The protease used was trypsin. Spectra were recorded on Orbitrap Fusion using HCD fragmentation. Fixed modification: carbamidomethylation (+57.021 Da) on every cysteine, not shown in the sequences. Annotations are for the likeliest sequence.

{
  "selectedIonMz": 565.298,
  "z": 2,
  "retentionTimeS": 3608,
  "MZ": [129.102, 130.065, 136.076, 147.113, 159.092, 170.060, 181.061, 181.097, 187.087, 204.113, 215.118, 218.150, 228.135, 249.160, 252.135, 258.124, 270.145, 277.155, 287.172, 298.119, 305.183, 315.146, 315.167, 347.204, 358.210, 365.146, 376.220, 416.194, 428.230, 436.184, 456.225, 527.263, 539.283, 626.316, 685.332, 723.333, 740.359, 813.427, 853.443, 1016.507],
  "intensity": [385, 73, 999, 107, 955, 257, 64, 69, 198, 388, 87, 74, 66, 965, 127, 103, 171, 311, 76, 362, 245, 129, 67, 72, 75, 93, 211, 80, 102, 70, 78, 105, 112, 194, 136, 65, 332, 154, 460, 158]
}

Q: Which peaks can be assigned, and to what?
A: 147.113 is y1 +K; 218.150 is y2 +A; 305.183 is y3 +S; 376.220 is y4 +A; 539.283 is y5 +Y; 270.145 is y5^2+; 626.316 is y6 +S; 740.359 is y7 +N; 853.443 is y8 +L; 1016.507 is y9 +Y; 277.155 is b2 +IY; 129.102 is y1-18; 287.172 is y3-18; 358.210 is y4-18; 723.333 is y7-17; 249.160 is a2; 228.135 is internal LN; 315.167 is internal LNS; 365.146 is internal NSY; 436.184 is internal NSYA; 136.076 is imm(Y)

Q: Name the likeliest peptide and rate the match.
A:
1. IYLNSYASAK | 0.99